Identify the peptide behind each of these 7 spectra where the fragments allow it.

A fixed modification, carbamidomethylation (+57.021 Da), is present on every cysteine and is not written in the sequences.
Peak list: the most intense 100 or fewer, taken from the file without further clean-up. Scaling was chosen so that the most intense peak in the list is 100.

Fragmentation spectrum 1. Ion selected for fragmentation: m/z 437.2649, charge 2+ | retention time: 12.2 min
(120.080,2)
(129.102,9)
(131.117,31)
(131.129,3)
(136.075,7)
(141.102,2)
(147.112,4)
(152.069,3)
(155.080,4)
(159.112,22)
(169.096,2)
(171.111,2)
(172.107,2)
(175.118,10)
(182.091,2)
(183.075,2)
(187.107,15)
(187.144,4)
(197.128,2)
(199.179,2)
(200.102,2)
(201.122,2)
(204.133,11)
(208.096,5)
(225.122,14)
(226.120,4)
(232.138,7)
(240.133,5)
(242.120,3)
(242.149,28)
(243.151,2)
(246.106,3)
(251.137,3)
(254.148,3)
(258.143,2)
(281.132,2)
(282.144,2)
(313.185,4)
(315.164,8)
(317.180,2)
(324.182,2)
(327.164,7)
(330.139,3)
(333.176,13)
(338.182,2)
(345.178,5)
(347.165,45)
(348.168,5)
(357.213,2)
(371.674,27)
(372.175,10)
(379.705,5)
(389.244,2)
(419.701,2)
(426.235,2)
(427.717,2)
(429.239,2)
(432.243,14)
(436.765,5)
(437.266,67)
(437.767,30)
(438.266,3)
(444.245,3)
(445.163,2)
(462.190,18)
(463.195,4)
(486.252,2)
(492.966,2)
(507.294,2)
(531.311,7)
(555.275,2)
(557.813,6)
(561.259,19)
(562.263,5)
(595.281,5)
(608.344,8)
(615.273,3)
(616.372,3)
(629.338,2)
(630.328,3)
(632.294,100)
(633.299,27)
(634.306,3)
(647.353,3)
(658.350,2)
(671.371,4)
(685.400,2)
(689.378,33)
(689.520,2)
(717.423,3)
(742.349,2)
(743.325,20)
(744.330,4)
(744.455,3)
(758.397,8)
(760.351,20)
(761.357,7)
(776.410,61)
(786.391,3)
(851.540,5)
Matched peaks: -
Putative peptide: no confident match

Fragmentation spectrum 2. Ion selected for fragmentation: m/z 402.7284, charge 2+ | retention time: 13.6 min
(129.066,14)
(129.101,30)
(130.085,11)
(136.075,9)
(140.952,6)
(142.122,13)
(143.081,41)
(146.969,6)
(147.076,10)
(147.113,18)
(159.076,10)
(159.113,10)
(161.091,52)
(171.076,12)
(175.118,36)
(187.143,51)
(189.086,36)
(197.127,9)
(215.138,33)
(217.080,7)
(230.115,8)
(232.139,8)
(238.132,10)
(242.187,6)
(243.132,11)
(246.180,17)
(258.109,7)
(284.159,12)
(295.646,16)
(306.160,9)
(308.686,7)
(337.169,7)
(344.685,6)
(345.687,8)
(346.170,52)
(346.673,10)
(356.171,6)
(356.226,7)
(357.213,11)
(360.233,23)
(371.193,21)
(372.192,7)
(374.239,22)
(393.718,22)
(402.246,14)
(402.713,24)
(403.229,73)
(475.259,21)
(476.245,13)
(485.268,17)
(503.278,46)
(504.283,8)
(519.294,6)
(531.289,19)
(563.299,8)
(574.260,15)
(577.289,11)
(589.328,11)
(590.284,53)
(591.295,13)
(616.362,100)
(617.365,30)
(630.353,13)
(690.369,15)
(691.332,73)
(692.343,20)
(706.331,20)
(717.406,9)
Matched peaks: 147.11 is y(1) | 246.18 is y(2) | 374.24 is y(3) | 503.28 is y(4) | 616.36 is y(5) | 308.69 is y(5)²⁺ | 717.41 is y(6) | 189.09 is b(2) | 129.10 is y(1)-H2O | 130.09 is y(1)-NH3 | 356.23 is y(3)-H2O | 357.21 is y(3)-NH3 | 485.27 is y(4)-H2O | 171.08 is b(2)-H2O | 284.16 is b(3)-H2O | 161.09 is a(2) | 393.72 is precursor-H2O²⁺ | 371.19 is internal-LEQ | 504.28 is y(4) M+1 | 617.37 is y(5) M+1
Putative peptide: STLEQVK, 98%
Mods: none; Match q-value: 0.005; Taxon: Caenorhabditis elegans

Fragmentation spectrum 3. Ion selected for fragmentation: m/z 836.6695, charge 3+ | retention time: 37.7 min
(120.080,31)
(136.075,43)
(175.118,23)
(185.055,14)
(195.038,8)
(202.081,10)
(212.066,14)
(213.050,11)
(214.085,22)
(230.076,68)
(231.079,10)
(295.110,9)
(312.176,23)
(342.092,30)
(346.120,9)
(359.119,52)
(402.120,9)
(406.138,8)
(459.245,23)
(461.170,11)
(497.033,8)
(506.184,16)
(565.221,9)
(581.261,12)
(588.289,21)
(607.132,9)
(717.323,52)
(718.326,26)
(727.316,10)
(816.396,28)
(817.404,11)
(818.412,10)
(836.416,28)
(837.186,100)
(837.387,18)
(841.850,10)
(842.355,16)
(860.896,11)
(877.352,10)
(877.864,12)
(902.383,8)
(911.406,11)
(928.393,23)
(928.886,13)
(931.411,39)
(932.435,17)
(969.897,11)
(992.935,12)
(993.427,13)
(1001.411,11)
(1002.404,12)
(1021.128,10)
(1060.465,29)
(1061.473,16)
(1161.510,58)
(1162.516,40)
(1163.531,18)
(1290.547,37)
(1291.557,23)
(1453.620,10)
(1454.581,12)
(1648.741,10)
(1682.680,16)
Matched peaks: -
Putative peptide: no reliable match

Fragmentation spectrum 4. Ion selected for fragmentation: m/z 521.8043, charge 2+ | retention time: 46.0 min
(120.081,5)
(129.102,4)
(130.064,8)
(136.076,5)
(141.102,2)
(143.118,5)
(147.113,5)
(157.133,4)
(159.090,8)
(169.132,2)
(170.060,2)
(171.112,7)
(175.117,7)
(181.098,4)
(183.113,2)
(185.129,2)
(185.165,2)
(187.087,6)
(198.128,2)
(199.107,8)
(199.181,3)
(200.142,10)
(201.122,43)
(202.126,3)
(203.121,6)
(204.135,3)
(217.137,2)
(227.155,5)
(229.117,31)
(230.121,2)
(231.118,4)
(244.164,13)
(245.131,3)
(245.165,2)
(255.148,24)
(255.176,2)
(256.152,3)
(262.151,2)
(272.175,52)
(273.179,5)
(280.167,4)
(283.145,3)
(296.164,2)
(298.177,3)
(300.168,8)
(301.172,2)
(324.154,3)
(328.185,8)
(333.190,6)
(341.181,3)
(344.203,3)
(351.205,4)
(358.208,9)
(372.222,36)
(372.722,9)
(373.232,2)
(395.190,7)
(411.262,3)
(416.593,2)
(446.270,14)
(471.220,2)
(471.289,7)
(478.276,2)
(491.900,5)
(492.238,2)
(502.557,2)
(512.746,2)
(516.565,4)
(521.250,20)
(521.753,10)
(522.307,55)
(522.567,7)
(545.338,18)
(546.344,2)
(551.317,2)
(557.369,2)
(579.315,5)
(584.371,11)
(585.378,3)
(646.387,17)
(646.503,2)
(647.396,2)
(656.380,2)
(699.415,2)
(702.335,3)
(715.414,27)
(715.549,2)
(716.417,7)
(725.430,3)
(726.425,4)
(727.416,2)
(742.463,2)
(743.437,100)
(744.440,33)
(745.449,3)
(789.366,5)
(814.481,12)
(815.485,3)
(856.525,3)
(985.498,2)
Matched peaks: 175.12 is y(1) | 262.15 is y(2) | 333.19 is y(3) | 446.27 is y(4) | 545.34 is y(5) | 646.39 is y(6) | 743.44 is y(7) | 372.22 is y(7)²⁺ | 856.53 is y(8) | 300.17 is b(2) | 725.43 is y(7)-H2O | 726.43 is y(7)-NH3 | 579.32 is b(5)-H2O | 272.18 is a(2) | 157.13 is internal-LA-CO | 171.11 is internal-PT-CO | 181.10 is internal-PT-H2O | 183.11 is internal-TV-H2O | 185.13 is internal-LA | 199.11 is internal-PT | 201.12 is internal-TV | 280.17 is internal-PTV-H2O | 298.18 is internal-PTV | 159.09 is imm(W) | 202.13 is internal-TV M+1 | 273.18 is a(2) M+1 | 301.17 is b(2) M+1 | 372.72 is y(7)²⁺ M+1 | 546.34 is y(5) M+1 | 744.44 is y(7) M+1 | 745.45 is y(7) M+2
Putative peptide: WLPTVLASR, 99%
Mods: none; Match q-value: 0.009; Taxon: Caenorhabditis elegans

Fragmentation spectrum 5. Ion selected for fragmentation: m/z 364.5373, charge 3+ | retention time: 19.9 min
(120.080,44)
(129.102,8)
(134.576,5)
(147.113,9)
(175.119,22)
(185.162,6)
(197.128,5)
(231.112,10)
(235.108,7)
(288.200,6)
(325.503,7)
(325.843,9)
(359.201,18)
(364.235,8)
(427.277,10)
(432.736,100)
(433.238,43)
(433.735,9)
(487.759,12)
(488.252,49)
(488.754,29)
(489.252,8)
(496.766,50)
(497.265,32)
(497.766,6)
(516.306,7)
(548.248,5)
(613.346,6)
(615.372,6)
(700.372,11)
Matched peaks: -
Putative peptide: none found

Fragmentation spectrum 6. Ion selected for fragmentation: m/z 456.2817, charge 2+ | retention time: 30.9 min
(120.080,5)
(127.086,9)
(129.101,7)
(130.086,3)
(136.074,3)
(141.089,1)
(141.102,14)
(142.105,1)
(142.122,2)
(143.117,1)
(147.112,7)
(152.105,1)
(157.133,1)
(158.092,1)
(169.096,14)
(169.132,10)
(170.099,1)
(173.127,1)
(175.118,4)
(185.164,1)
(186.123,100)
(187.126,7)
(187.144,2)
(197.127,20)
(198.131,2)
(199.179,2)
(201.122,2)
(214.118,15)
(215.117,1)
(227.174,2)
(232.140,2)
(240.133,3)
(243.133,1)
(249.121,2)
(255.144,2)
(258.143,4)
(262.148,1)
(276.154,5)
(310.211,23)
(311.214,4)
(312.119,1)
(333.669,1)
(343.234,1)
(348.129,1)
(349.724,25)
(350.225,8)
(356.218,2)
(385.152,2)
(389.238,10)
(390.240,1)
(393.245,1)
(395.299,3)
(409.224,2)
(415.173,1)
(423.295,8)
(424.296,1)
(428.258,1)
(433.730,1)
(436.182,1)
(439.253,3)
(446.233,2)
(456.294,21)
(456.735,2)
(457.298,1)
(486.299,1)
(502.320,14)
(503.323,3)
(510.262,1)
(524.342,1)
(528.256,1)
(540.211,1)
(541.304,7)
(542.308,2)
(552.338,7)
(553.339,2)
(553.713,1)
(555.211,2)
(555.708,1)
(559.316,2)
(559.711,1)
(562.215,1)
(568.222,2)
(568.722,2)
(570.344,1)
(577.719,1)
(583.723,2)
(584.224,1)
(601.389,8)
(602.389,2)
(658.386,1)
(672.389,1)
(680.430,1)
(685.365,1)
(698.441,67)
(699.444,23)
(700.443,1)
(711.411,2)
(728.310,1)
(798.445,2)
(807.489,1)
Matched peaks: 147.11 is y(1) | 276.15 is y(2) | 389.24 is y(3) | 502.32 is y(4) | 601.39 is y(5) | 698.44 is y(6) | 349.72 is y(6)²⁺ | 214.12 is b(2) | 129.10 is y(1)-H2O | 130.09 is y(1)-NH3 | 258.14 is y(2)-H2O | 680.43 is y(6)-H2O | 186.12 is a(2) | 169.13 is internal-VP-CO | 197.13 is internal-VP | 199.18 is internal-II-CO | 227.17 is internal-II | 243.13 is internal-IE | 310.21 is internal-PVI | 356.22 is internal-IIE | 423.30 is internal-PVII | 552.34 is internal-PVIIE | 187.13 is a(2) M+1 | 198.13 is internal-VP M+1 | 311.21 is internal-PVI M+1 | 350.23 is y(6)²⁺ M+1 | 390.24 is y(3) M+1 | 424.30 is internal-PVII M+1 | 503.32 is y(4) M+1 | 553.34 is internal-PVIIE M+1 | 602.39 is y(5) M+1 | 699.44 is y(6) M+1 | 700.44 is y(6) M+2
Putative peptide: NVPVIIEK, 95%
Mods: none; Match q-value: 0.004; Taxon: Caenorhabditis elegans

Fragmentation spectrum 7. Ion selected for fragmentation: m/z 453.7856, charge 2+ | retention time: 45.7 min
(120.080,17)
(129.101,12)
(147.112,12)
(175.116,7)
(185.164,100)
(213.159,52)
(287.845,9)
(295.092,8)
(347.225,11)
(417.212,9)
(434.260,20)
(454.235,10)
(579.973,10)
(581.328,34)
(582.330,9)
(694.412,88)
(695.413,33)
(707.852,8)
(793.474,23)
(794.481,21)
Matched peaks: 147.11 is y(1) | 347.23 is y(3) | 434.26 is y(4) | 581.33 is y(5) | 694.41 is y(6) | 793.47 is y(7) | 213.16 is b(2) | 129.10 is y(1)-H2O | 185.16 is a(2) | 120.08 is imm(F) | 582.33 is y(5) M+1 | 695.41 is y(6) M+1 | 794.48 is y(7) M+1
Putative peptide: IVLFSSLK, 98%
Mods: none; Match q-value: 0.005; Taxon: Caenorhabditis elegans

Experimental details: organism=Caenorhabditis elegans. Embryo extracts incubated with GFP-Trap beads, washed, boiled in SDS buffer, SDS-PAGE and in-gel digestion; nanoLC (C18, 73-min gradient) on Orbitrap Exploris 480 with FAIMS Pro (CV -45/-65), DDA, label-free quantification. Conditions of this sample: material: embryos; treatment: heat stress (26 °C); extract: GFP-Trap immunoprecipitation. Proteins were proteolysed with trypsin. Acquisition: HCD on Orbitrap Exploris 480.